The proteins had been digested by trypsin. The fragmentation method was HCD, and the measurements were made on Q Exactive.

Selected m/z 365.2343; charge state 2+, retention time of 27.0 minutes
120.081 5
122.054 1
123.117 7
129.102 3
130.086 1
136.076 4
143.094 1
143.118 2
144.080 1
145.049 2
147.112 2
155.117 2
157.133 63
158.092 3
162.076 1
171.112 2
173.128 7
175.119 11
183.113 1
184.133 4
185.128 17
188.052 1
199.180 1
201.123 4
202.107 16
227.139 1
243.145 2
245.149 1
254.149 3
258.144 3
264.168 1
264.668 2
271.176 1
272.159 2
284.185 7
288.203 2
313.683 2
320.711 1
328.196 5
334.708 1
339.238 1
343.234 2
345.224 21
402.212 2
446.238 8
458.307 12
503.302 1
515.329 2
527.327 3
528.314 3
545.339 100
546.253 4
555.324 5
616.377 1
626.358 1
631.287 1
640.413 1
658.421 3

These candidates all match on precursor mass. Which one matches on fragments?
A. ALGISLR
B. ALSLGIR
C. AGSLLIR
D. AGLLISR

Choose B, ALSLGIR.

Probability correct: 0.99
Labelled peaks: y5 = 545.339; a2 = 157.133; y3 = 345.224; b2 = 185.128; y4 = 458.307; y1 = 175.119; internal LS-CO = 173.128; y3-NH3 = 328.196; internal LS = 201.123; internal SLG = 258.144; y6 = 658.421; y1-NH3 = 158.092; y5-NH3 = 528.314; b3-H2O = 254.149; y5-H2O = 527.327; b3 = 272.159; internal LG-CO = 143.118; y2 = 288.203; internal LG = 171.112; y6-H2O = 640.413; y6-H2O^2 = 320.711; internal LS-H2O = 183.113; y5-H2O^2 = 264.168; y2-NH3 = 271.176